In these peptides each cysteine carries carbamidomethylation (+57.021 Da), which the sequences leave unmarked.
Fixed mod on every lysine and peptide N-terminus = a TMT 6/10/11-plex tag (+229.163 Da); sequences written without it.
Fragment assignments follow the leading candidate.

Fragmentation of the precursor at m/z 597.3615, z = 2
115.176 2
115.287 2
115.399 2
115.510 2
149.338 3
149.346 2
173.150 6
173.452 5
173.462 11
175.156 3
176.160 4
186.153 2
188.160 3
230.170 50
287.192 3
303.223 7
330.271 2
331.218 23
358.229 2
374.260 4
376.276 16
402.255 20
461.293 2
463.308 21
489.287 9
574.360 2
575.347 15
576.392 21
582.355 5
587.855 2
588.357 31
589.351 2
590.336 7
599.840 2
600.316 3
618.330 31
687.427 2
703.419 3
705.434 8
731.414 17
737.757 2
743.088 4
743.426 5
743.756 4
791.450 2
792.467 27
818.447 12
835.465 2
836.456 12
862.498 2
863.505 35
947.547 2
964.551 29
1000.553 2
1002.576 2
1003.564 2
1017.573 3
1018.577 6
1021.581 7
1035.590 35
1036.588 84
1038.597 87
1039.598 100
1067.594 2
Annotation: y1 +K = 376.276, y2 +S = 463.308, y3 +L = 576.392, y4 +E = 705.434, y5 +S = 792.467, y6 +A = 863.505, b1 +T = 331.218, b2 +A = 402.255, b3 +S = 489.287, b4 +E = 618.330, b5 +L = 731.414, b6 +S = 818.447, y4-H2O = 687.427, b4-H2O = 600.316, a1 = 303.223, a2 = 374.260, a3 = 461.293, a4 = 590.336, a5 = 703.419, precursor-H2O++ = 588.357, cleaved tag = 230.170
Shortlist:
1. TASELSK [99%]
Modified residues: only the fixed ones
Error: +1.3 ppm
Bonds covered: 6 of 6
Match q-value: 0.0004
Protein match: Outer dense fiber protein 2 (ODF2, Q5BJF6)
Position in protein: 334-340
Order not shown by the fragments: none

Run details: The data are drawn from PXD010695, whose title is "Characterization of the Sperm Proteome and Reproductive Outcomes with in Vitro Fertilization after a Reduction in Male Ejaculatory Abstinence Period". The specimen is from Homo sapiens. Recorded for this sample: material: sperm from semen; clinical group: normal. Protease: trypsin. Spectra were acquired by HCD fragmentation; the instrument was Orbitrap Fusion.